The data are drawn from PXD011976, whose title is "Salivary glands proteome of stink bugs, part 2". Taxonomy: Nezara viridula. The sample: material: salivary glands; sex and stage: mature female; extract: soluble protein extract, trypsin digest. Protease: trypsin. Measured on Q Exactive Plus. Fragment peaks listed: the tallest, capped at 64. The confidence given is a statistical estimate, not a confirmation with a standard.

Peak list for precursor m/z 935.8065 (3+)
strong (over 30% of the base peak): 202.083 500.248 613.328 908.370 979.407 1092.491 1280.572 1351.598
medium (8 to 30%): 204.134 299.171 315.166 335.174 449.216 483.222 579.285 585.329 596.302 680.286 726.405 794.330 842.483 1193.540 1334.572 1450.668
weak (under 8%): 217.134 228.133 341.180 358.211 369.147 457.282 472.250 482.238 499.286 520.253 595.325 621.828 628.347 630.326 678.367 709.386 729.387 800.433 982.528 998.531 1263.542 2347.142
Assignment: SNINAILTGNPFLVASTIANNC[+57.0215]ANMGK
Assignment confidence: almost certain, 99%
Chemical formula: C119H197N35O39S2 | Monoisotopic mass: 2804.3949 Da | Precursor error: +1.0 ppm | Share of listed intensity explained: 86% | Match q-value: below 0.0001 | Residues the ladder does not order: S1-N2, N4-A5, T8-N10, P11-L13, G26-K27
Fragment matches: b2+ = 202.083; y2+ = 204.134; int(NI) = 228.133; int(INA) = 299.171; b3+ = 315.166; y3+ = 335.174; int(PFL) = 358.211; y4+ = 449.216; int(PFLV) = 457.282; a5+ = 472.250; b5-H2O+ = 482.238; b5-NH3+ = 483.222; b5+ = 500.248; y5+ = 520.253; b6-H2O+ = 595.325; b6-NH3+ = 596.302; b6+ = 613.328; y6+ = 680.286; b7-NH3+ = 709.386; b7+ = 726.405; y7+ = 794.330; y8+ = 908.370; y9+ = 979.407; b10+ = 998.531; y10+ = 1092.491; y11+ = 1193.540; y12-NH3+ = 1263.542; y12+ = 1280.572; y13-NH3+ = 1334.572; y13+ = 1351.598; y14+ = 1450.668